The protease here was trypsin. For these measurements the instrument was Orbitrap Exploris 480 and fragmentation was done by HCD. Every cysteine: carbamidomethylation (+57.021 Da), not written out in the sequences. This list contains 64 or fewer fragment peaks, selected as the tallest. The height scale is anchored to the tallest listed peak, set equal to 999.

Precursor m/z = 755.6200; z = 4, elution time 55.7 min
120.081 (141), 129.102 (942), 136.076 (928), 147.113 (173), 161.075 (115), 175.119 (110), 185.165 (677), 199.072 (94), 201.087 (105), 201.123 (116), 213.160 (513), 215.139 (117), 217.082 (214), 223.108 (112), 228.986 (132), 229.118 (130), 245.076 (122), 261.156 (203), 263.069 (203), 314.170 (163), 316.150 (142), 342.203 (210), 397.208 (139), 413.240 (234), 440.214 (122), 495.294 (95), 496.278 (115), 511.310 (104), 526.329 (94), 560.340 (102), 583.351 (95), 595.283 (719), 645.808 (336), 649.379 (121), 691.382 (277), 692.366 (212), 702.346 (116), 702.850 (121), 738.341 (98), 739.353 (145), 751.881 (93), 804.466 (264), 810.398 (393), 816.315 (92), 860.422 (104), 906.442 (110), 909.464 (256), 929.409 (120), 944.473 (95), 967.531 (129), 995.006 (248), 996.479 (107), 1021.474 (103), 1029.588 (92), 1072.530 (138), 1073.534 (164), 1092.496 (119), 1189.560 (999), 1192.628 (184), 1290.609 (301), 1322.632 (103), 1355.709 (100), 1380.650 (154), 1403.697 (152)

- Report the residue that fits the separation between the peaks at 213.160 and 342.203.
  Gap: 129.043 | Match: glutamate (E) | Residue mass: 129.043

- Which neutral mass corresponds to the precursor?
  From (m/z − 1.00728) × 4 we get 3018.451 Da.

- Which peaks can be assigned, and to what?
  147.113 -> y1 | 261.156 -> y2 | 906.442 -> y7 | 1021.474 -> y8 | 1092.496 -> y9 | 1189.560 -> y10 | 595.283 -> y10++ | 1290.609 -> y11 | 645.808 -> y11++ | 1403.697 -> y12 | 702.346 -> y12++ | 751.881 -> y13++ | 213.160 -> b2 | 342.203 -> b3 | 413.240 -> b4 | 526.329 -> b5 | 583.351 -> b6 | 944.473 -> b9 | 129.102 -> y1-H2O | 185.165 -> a2 | 314.170 -> int. LEA | 316.150 -> int. SEV | 702.850 -> y12++ iso1

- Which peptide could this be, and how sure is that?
  VLEALGVDM(+15.99)IDESEVLTPADEEHHINK - very strong
Looks chimeric with: KFPGLEVLGSYYVAEDGKYK (3+), giving 495.294 -> y4 | 810.398 -> y7 | 909.464 -> y8 | 1072.530 -> y9 | 1322.632 -> y11